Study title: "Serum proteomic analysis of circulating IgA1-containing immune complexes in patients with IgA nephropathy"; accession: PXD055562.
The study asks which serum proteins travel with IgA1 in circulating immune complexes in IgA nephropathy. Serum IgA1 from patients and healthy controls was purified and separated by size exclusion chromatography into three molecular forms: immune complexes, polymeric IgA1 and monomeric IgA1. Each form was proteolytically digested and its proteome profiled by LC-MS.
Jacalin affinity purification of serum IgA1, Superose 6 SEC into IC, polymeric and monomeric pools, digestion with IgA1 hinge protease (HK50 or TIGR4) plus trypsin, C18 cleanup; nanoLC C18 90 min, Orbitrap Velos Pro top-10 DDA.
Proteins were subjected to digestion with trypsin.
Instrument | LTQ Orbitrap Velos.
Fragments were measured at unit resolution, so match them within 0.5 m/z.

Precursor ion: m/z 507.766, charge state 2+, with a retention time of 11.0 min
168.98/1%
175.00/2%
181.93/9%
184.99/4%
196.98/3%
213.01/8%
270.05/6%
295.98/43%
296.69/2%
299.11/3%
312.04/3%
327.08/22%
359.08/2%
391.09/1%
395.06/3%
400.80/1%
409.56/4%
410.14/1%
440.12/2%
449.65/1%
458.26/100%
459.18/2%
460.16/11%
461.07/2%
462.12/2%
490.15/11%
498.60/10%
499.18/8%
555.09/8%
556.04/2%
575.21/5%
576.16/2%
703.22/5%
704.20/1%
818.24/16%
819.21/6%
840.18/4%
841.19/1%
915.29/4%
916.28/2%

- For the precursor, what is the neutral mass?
  Multiplying (m/z − 1.00728) by 2 gives a neutral mass of 1013.517 Da.

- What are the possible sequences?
  VPDQDTAIR
Estimated probability: 99%

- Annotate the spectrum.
  458.26 = y(8)^2+; 818.24 = y(7); 460.16 = y(4); 498.60 = parent-18^2+; 555.09 = b(5); 270.05 = y(2)-18; 819.21 = y(7) iso1; 575.21 = y(5); 703.22 = y(6); 409.56 = y(7)^2+; 840.18 = b(8); 915.29 = y(8); 312.04 = b(3); 196.98 = b(2); 440.12 = b(4); 461.07 = y(4) iso1; 175.00 = y(1); 556.04 = b(5) iso1; 576.16 = y(5) iso1; 916.28 = y(8) iso1; 359.08 = y(3); 704.20 = y(6) iso1; 168.98 = a(2); 841.19 = b(8) iso1

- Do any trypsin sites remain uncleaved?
  It has none.

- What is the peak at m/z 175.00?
  m/z 175.00, ion y(1), the last residue (R), charge 1+.